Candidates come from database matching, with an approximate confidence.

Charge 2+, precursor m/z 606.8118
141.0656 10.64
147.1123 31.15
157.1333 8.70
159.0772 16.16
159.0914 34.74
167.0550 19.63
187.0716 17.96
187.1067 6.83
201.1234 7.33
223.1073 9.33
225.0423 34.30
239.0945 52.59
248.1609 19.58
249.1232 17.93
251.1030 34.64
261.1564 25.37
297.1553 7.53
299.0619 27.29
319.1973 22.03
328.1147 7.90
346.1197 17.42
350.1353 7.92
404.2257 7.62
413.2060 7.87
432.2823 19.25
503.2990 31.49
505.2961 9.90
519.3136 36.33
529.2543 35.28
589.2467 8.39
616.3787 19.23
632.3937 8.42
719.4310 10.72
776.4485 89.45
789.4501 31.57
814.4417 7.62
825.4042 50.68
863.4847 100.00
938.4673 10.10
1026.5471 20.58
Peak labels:
147.1123 y1
159.0772 a2
187.0716 b2
201.1234 internal SL
223.1073 internal YS-CO
248.1609 y2
251.1030 internal YS
319.1973 y3
350.1353 b3
432.2823 y4
519.3136 y5
632.3937 y6
719.4310 y7
776.4485 y8
863.4847 y9
1026.5471 y10
Suggested sequence: ADYSGSLSLATK, probability 0.99
Modified residues: none
Precursor mass error: +4.7 ppm
Explained intensity: 48%
Source protein: Putative soluble lytic transglycosylase (mltE, Q6MNV6)
Protein positions: 320-331
Organism: Bdellovibrio bacteriovorus
Order not shown by the fragments: A1-D2

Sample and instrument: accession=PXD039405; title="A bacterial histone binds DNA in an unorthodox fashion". The sample: organism: Bdellovibrio bacteriovorus; material: cells; extract: whole cell extract; method: Q Exactive, HCD, 120 min gradient. The protease here was trypsin. Fragmented by HCD.